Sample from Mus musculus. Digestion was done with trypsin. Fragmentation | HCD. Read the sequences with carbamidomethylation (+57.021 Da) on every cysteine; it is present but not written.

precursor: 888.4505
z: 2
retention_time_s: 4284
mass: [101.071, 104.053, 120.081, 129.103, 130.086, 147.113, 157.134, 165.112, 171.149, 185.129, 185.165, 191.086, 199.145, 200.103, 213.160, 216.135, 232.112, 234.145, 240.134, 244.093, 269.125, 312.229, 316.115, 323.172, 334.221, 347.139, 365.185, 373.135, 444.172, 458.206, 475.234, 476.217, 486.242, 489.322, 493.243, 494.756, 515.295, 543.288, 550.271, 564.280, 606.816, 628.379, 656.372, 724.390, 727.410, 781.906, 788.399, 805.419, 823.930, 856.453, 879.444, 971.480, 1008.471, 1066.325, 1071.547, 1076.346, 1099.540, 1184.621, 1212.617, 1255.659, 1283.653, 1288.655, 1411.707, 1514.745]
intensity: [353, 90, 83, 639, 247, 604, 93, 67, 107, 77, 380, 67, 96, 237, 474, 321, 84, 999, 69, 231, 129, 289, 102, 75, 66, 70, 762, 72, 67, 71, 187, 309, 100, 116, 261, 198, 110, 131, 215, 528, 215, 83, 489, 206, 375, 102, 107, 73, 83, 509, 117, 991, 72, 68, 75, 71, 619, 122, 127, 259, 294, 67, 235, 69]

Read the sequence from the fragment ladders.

The precursor is at m/z 888.4505, its charge is 2+, and its neutral mass is 1774.886 Da.

y ladder, starting at 19.018 for water plus a proton, read from the C-terminus:
y1 147.113: +128.095 = K
y2 234.145: +87.032 = S
y3 365.185: +131.040 = M
y4 493.243: +128.058 = Q
y5 564.280: +71.037 = A
y7 805.419: +241.139 = a mass that would fit L/I + Q
From the last y ion to the whole peptide (MH+): 970.47 = residues left unassigned

From the N-terminus, the b series, with one proton (1.007) as its origin:
b ion 543.288: +542.281 = residues left unassigned
b ion 656.372: +113.084 = L/I
b ion 727.410: +71.038 = A
b ion 856.453: +129.043 = E
b ion 971.480: +115.027 = D
b ion 1099.540: +128.060 = Q
b ion 1212.617: +113.077 = L/I
b ion 1283.653: +71.036 = A
b ion 1411.707: +128.054 = Q
End of the b ladder to MH+ - H2O: 346.18 = residues left unassigned

Combined: [542.281 Da]LAEDQLAQMSK. These steps give only the mass of each gap. Each L may be isoleucine.

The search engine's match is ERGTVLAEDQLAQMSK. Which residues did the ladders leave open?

ERGTV weighs 542.281, for the gap of 542.281.
Whole peptide: calculated 1774.888 Da, measured 1774.886.

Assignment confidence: very strong
Matched peaks: 234.145 -> y2 | 971.480 -> b9 | 365.185 -> y3 | 129.103 -> y1-H2O | 1099.540 -> b10 | 147.113 -> y1 | 564.280 -> y5 | 856.453 -> b8 | 656.372 -> b6 | 213.160 -> internal-VL | 185.165 -> internal-VL-CO | 727.410 -> b7 | 101.071 -> immonium Q | 216.135 -> y2-H2O | 476.217 -> y4-NH3 | 1283.653 -> b12 | 493.243 -> y4 | 1255.659 -> a12 | 130.086 -> y1-NH3 | 200.103 -> internal-AQ | 1411.707 -> b13 | 244.093 -> internal-DQ | 606.816 -> b11 2+ | 550.271 -> b10 2+ | 475.234 -> y4-H2O | 543.288 -> b5 | 269.125 -> b2-NH3 | 1212.617 -> b11 | 1184.621 -> a11 | 879.444 -> p-H2O 2+ | 515.295 -> a5 | 788.399 -> y7-NH3 | 316.115 -> internal-AED | 486.242 -> b9 2+ | 157.134 -> internal-LA-CO | 104.053 -> immonium M | 823.930 -> y15 2+ | 628.379 -> a6 | 185.129 -> internal-LA | 1071.547 -> a10 | 805.419 -> y7 | 373.135 -> internal-EDQ | 347.139 -> internal-QMS | 444.172 -> internal-AEDQ